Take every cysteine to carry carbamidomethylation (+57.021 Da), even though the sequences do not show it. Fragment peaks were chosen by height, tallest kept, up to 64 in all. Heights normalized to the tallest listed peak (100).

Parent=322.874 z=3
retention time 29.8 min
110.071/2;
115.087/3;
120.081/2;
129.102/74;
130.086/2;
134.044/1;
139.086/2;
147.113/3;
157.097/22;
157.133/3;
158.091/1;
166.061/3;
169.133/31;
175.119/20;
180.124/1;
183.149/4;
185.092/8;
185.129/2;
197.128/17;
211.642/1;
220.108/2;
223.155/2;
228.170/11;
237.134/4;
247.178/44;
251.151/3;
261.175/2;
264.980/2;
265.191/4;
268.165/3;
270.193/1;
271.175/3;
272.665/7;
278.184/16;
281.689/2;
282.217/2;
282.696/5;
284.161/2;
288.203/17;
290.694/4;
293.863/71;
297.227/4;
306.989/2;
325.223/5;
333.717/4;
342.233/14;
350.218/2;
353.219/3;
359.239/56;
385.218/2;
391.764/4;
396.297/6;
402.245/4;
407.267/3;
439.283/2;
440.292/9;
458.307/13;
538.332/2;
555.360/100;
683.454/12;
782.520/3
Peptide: SPVKPVAIR
Conf.: 0.99
Modified residues: none; Formula: C44H79N13O11; Theoretical neutral mass: 965.6022 Da; Bonds covered: 8 of 8; Source protein: DISP complex protein LRCH3 (LRCH3, Q96II8); Residues: 419-427; Species: Homo sapiens
Marked peaks: 157.097 a(2) | 157.133 int(AI-CO) | 158.091 y(1)-NH3 | 169.133 int(PV-CO) | 175.119 y(1) | 180.124 y(3)(2+) | 185.092 b(2) | 185.129 int(AI) | 197.128 int(PV) | 228.170 int(VK) | 268.165 int(PVA) | 270.193 y(2)-H2O | 271.175 y(2)-NH3 | 278.184 y(5)(2+) | 284.161 b(3) | 288.203 y(2) | 293.863 y(8)(3+) | 325.223 int(PVK) | 333.717 y(6)-NH3(2+) | 342.233 y(6)(2+) | 359.239 y(3) | 391.764 y(7)(2+) | 440.292 y(8)(2+) | 458.307 y(4) | 538.332 y(5)-NH3 | 555.360 y(5) | 683.454 y(6) | 782.520 y(7)

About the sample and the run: Sample: Homo sapiens. The method of fragmentation was HCD.